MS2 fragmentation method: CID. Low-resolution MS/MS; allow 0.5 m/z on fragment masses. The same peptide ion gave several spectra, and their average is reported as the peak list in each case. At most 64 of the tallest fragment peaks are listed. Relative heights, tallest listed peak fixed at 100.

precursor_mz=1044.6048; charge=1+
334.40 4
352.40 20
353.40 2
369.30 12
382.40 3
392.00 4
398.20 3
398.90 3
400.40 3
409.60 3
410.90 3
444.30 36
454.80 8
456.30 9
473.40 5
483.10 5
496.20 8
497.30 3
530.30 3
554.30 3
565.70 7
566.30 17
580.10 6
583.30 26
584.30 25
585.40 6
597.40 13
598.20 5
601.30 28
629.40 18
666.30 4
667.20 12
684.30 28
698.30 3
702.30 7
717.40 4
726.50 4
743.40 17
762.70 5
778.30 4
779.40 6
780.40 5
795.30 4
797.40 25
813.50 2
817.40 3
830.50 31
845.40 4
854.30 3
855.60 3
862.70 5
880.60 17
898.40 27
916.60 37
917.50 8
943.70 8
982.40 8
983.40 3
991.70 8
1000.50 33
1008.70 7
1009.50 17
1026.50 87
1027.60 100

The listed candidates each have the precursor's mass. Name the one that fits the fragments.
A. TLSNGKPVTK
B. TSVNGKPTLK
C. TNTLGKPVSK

Answer: A
Counting the matched b and y ions gives 10 for A, 3 for B and 2 for C.

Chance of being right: 99%
Fragment assignments: 444.30 y(4), 583.30 b(6)-H2O, 601.30 b(6), 629.40 y(6), 743.40 y(7), 779.40 b(8)-H2O, 797.40 b(8), 830.50 y(8), 880.60 b(9)-H2O, 898.40 b(9), 1026.50 prec-H2O, 1027.60 prec-NH3